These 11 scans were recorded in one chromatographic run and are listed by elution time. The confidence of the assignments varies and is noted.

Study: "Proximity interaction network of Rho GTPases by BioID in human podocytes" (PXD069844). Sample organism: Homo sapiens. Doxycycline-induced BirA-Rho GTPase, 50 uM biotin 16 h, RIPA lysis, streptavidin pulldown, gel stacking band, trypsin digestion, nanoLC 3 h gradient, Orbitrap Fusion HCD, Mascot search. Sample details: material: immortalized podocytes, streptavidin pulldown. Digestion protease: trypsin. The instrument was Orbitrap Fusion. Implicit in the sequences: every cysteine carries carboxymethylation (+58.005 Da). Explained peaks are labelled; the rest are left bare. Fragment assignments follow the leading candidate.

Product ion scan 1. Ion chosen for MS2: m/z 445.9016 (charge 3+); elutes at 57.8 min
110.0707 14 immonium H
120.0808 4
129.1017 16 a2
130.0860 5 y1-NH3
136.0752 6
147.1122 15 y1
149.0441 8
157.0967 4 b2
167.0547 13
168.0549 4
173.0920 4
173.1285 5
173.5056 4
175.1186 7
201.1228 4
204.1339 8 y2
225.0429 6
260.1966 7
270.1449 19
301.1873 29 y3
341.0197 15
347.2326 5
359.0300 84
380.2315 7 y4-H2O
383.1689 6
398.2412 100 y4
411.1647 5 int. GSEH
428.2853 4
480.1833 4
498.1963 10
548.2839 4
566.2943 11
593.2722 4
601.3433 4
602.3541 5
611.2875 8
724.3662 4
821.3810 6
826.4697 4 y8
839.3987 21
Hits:
#1 VGSEHSLLDPPGK, probability 0.99
PTMs: none; Formula: C58H94N16O20; Protein match: Erbin (ERBIN, Q96RT1)

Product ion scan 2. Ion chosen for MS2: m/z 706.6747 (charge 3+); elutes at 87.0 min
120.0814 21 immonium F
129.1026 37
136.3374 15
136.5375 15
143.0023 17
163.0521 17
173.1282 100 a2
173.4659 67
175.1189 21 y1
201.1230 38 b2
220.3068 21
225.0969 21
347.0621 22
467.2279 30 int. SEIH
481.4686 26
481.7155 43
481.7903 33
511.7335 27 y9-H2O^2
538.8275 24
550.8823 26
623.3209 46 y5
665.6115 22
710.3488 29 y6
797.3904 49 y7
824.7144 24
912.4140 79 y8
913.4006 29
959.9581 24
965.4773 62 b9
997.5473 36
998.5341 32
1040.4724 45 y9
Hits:
#1 SLSEIHSPNIQDSSFDSVR, probability 0.90
PTMs: none; Formula: C89H140N26O34; Protein match: Shugoshin 2 (SGO2, Q562F6)

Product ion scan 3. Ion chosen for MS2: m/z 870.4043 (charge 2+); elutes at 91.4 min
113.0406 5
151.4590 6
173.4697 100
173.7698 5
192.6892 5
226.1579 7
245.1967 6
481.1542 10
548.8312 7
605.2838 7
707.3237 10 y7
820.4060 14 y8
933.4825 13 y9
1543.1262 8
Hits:
#1 NSTECTLILTEGDSAK, probability 0.60

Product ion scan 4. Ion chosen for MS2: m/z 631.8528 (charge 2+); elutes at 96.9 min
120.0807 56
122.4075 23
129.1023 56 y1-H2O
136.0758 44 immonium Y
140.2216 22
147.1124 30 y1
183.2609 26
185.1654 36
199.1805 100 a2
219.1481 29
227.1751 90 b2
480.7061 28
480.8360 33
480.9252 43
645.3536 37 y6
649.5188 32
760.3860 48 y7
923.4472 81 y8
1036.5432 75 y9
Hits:
#1 LLLYDANIEAK, probability 0.99
PTMs: none; Formula: C58H95N13O18; Protein match: Ankyrin repeat domain-containing protein 26 (ANKRD26, Q9UPS8)

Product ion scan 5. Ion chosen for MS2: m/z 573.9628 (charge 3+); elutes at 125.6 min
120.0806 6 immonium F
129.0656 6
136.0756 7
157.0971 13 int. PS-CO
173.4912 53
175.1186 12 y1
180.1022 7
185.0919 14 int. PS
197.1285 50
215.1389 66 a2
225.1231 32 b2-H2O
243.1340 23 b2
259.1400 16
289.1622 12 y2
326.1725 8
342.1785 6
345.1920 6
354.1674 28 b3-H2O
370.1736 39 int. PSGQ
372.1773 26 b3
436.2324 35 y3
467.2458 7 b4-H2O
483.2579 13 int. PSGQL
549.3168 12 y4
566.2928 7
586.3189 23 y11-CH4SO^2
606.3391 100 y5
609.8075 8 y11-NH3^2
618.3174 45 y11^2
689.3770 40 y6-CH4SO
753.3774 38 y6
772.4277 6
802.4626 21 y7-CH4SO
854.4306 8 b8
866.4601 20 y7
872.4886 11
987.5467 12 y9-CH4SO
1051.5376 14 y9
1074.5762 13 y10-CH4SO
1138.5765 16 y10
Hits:
#1 EIELPSGQLM(ox)GLFNR, probability 0.99
PTMs: oxidation on M10; Formula: C75H122N20O24S; Protein match: RNA cytidine acetyltransferase (NAT10, Q9H0A0)

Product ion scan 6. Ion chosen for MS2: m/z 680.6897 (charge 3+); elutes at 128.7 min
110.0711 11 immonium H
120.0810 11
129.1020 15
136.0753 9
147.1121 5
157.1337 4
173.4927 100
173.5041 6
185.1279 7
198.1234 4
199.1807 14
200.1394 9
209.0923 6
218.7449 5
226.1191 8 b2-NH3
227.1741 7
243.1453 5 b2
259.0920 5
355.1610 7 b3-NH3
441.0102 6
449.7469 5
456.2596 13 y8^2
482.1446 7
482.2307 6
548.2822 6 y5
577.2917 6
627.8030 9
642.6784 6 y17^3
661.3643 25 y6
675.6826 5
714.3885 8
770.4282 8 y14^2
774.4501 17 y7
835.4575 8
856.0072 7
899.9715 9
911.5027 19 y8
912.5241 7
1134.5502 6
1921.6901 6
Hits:
#1 NKEELACALVHILQSTGR, probability 0.90
PTMs: only the fixed ones; Formula: C86H146N26O29S; Protein match: Ras GTPase-activating protein nGAP (RASAL2, Q9UJF2)

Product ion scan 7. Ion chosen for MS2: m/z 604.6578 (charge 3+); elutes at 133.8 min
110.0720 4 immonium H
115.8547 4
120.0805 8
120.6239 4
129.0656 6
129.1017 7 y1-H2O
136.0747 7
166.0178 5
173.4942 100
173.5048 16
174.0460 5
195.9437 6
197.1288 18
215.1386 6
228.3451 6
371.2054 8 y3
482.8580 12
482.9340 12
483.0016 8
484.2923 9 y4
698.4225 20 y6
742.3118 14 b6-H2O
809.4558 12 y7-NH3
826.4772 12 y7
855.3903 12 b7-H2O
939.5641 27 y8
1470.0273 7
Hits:
#1 QLEDCLILQTLLHSK, probability 0.90
PTMs: only the fixed ones; Formula: C79H134N20O26S; Protein match: Rab3 GTPase-activating protein non-catalytic subunit (RAB3GAP2, Q9H2M9)

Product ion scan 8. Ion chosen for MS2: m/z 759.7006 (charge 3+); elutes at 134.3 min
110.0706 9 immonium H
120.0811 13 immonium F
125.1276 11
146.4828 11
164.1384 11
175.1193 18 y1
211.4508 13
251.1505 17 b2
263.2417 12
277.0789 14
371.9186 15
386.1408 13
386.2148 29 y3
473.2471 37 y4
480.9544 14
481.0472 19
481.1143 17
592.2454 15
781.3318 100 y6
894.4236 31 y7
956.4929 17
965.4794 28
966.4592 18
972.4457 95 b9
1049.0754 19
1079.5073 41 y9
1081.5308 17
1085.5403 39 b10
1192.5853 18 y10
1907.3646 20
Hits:
#1 HLYTLDGGDIINALCFSPNR, probability 0.90
PTMs: only the fixed ones; Formula: C100H153N27O32S; Protein match: Small ribosomal subunit protein RACK1 (RACK1, P63244)

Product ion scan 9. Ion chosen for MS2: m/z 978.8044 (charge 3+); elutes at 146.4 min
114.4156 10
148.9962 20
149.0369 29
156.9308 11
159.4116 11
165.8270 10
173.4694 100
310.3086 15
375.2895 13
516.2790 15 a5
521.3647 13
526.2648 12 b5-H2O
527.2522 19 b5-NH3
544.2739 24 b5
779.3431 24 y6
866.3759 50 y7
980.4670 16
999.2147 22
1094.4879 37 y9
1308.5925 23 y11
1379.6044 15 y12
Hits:
#1 TQSNLPTSLEGLSNLADVDLSCNDLTR, probability 0.60

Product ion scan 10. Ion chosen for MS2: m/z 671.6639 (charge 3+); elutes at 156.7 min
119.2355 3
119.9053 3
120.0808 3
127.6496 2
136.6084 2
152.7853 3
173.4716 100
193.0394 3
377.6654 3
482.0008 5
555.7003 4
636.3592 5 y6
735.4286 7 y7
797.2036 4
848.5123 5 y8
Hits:
#1 EM(ox)SCIAEDVIIVTSSLTK, probability 0.60

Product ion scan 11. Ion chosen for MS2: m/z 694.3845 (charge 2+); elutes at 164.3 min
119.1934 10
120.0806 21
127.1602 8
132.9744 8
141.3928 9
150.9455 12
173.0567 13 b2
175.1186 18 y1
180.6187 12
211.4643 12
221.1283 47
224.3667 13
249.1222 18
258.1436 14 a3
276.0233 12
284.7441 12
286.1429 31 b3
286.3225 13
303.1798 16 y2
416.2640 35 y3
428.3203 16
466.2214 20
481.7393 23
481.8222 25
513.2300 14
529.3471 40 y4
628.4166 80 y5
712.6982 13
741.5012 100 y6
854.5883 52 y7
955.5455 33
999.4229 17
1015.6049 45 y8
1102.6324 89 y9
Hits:
#1 DGLSCLIVLLQR, probability 0.99
PTMs: only the fixed ones; Formula: C60H106N16O19S; Protein match: HEAT repeat-containing protein 1 (HEATR1, Q9H583)